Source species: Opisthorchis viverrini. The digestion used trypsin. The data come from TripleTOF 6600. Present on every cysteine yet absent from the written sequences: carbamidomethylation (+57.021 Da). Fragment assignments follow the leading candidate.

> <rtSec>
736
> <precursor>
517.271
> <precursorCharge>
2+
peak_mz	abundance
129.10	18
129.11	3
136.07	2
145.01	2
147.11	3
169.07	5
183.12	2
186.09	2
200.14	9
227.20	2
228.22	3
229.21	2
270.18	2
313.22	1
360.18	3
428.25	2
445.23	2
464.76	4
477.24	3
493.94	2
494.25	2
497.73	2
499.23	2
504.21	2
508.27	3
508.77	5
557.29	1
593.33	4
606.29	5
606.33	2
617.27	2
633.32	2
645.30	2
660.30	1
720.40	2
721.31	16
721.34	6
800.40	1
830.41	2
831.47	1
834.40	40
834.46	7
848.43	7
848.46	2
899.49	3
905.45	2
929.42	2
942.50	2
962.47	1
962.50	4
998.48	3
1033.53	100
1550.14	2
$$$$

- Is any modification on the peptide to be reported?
  No, none to report.

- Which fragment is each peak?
  y1 +K	147.11
y4 +VCA	477.24
y5 +E	606.29
y6 +D	721.31
y7 +L	834.40
y8 +K	962.50
b2 +AK	200.14
b3 +L	313.22
b4 +D	428.25
b5 +E	557.29
y1-H2O	129.10
b2-NH3	183.12
prec-H2O^2	508.27
prec-NH3^2	508.77
prec	1033.53

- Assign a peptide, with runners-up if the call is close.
  AKLDEVCAK
Chance of being right: 99%